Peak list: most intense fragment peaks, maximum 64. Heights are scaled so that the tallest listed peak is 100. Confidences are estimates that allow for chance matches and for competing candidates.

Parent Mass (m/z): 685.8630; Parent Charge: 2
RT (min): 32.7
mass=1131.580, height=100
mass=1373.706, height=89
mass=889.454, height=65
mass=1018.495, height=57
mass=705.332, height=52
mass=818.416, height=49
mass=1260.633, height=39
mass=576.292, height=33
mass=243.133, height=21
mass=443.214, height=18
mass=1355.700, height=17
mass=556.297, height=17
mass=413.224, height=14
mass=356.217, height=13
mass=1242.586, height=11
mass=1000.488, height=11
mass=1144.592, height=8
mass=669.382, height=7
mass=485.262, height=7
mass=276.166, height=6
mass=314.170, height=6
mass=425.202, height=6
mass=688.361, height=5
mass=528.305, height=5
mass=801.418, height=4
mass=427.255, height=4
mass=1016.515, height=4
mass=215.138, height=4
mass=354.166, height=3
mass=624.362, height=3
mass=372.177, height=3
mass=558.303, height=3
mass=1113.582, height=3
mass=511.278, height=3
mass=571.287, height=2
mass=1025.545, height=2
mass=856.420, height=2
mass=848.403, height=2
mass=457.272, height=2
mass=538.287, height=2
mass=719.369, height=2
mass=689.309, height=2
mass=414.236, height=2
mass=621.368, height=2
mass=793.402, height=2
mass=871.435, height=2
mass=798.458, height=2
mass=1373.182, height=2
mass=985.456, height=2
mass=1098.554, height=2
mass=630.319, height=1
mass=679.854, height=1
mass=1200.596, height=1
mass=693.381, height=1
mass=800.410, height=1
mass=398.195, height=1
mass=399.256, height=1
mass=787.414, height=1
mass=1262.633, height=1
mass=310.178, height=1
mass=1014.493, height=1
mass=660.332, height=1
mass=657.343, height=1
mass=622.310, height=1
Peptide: LDKGC(+57.02)LIFNYK, probability 0.90
PTMs: carbamidomethylation on C5 | Chemical formula: C63H99N15O17S | Monoisotopic mass: 1369.7064 Da | Cleavages seen: 4 of 10 | Observed mass: 1369.711 Da | Stretches of unproven order: L1-K3, C5-I7, F8-N9, Y10-K11
Matched peaks:
mass=1131.580, height=100 "unknown"
mass=1373.706, height=89 "unknown"
mass=889.454, height=65 "unknown"
mass=1018.495, height=57 "unknown"
mass=705.332, height=52 "unknown"
mass=818.416, height=49 "unknown"
mass=1260.633, height=39 "unknown"
mass=576.292, height=33 "unknown"
mass=243.133, height=21 "unknown"
mass=443.214, height=18 "unknown"
mass=1355.700, height=17 "unknown"
mass=556.297, height=17 "unknown"
mass=413.224, height=14 "unknown"
mass=356.217, height=13 "unknown"
mass=1242.586, height=11 "unknown"
mass=1000.488, height=11 "unknown"
mass=1144.592, height=8 "unknown"
mass=669.382, height=7 "unknown"
mass=485.262, height=7 "unknown"
mass=276.166, height=6 "unknown"
mass=314.170, height=6 "unknown"
mass=425.202, height=6 "unknown"
mass=688.361, height=5 "unknown"
mass=528.305, height=5 "unknown"
mass=801.418, height=4 "unknown"
mass=427.255, height=4 "unknown"
mass=1016.515, height=4 "unknown"
mass=215.138, height=4 "unknown"
mass=354.166, height=3 "unknown"
mass=624.362, height=3 "unknown"
mass=372.177, height=3 "unknown"
mass=558.303, height=3 "unknown"
mass=1113.582, height=3 "unknown"
mass=511.278, height=3 "unknown"
mass=571.287, height=2 "y4"
mass=1025.545, height=2 "unknown"
mass=856.420, height=2 "unknown"
mass=848.403, height=2 "unknown"
mass=457.272, height=2 "unknown"
mass=538.287, height=2 "unknown"
mass=719.369, height=2 "unknown"
mass=689.309, height=2 "unknown"
mass=414.236, height=2 "b4"
mass=621.368, height=2 "unknown"
mass=793.402, height=2 "unknown"
mass=871.435, height=2 "unknown"
mass=798.458, height=2 "unknown"
mass=1373.182, height=2 "unknown"
mass=985.456, height=2 "unknown"
mass=1098.554, height=2 "unknown"
mass=630.319, height=1 "unknown"
mass=679.854, height=1 "unknown"
mass=1200.596, height=1 "unknown"
mass=693.381, height=1 "unknown"
mass=800.410, height=1 "unknown"
mass=398.195, height=1 "unknown"
mass=399.256, height=1 "unknown"
mass=787.414, height=1 "unknown"
mass=1262.633, height=1 "unknown"
mass=310.178, height=1 "y2"
mass=1014.493, height=1 "y8"
mass=660.332, height=1 "unknown"
mass=657.343, height=1 "unknown"
mass=622.310, height=1 "unknown"

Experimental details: The sample was taken from Flavobacterium johnsoniae. Outer membrane fractions of Flavobacterium johnsoniae wild type and lolA1 or lolB1 deletion strains grown in rich CYE medium were compared by label-free proteomics. The aim was to see which outer membrane proteins and lipoproteins, especially gliding and Type IX secretion components, depend on LolA1 and LolB1. Protease for the digest: trypsin. Source instrument: timsTOF Pro.